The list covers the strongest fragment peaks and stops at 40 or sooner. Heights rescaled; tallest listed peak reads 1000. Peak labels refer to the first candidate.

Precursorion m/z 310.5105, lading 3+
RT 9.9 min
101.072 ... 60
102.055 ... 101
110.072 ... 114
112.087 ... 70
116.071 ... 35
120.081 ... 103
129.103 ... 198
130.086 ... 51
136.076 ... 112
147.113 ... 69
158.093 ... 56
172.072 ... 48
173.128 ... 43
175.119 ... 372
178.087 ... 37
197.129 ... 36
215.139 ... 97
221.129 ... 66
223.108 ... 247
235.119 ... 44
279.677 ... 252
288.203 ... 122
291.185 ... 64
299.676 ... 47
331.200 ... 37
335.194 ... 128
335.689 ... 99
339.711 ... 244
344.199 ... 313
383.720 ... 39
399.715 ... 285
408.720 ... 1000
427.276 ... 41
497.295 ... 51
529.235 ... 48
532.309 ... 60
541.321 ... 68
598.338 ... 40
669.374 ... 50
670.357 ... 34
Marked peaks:
mz,ion
175.12,y1
288.20,y2
279.68,y4++
344.20,y5++
408.72,y6++
158.09,y1-NH3
427.28,y3-NH3
541.32,y4-NH3
669.37,y5-H2O
670.36,y5-NH3
335.19,y5-H2O++
335.69,y5-NH3++
399.72,y6-H2O++
215.14,a2
529.24,internal EENR
102.06,imm(E)
112.09,imm(R-NH3)
Rank 1: LEENRLR (99%)
PTMs: none
Precursor mass error: +0.7 ppm
Share of listed intensity explained: 63%
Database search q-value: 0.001
Precursor neutral mass: 928.510 Da
Order not fixed by the main ion series: N4-R5

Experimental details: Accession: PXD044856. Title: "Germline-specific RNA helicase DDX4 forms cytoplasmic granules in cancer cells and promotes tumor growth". Sample source (organism): Homo sapiens. Experimental condition: treatment: anti-DDX4 immunoprecipitation; extract: immunoprecipitate. Protein cleavage by trypsin. The fragmentation method was HCD, and the measurements were made on LTQ Orbitrap Elite.